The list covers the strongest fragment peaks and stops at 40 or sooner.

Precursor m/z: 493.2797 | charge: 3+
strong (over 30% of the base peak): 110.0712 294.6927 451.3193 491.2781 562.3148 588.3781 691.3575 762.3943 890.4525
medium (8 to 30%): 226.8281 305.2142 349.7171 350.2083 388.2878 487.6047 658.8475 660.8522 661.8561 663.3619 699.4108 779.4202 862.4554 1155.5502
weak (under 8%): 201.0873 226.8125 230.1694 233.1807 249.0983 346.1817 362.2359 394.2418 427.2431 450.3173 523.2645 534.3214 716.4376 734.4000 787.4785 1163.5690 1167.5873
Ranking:
1) (tmtpro)-GEAEAQHK(tmtpro) (0.99)
Modifications: a TMTpro tag on the N-terminus and a TMTpro tag on K8 | Chemical formula: C51[13C]14H106N14[15N]4O20 | Calculated mass: 1476.8182 Da | Precursor error: -0.6 ppm | Matched intensity: 80% | Bond coverage: 7 of 7 | Measured neutral mass: 1476.817 Da
Matched peaks: 451.32 (y1 +K(tmtpro)); 588.38 (y2 +H); 294.69 (y2(2+)); 716.44 (y3 +Q); 787.48 (y4 +A); 394.24 (y4(2+)); 362.24 (b1 +(tmtpro)-G); 491.28 (b2 +E); 562.31 (b3 +A); 691.36 (b4 +E); 762.39 (b5 +A); 890.45 (b6 +Q); 699.41 (y3-NH3); 350.21 (y3-NH3(2+)); 534.32 (a3); 663.36 (a4); 734.40 (a5); 862.46 (a6); 487.60 (parent-NH3(3+)); 201.09 (int(EA)); 110.07 (imm H); 305.21 (cleaved tag)

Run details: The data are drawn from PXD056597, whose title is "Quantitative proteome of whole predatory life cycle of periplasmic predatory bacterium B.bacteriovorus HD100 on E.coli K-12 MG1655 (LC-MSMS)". This sample is of Bdellovibrio bacteriovorus HD100 origin. Sample details: strain: HD100 and K-12 MG1655; material: cell pellet; genotype: wild type; medium: Ca/HEPES buffer. The protease used was trypsin. The data come from Orbitrap Fusion Lumos.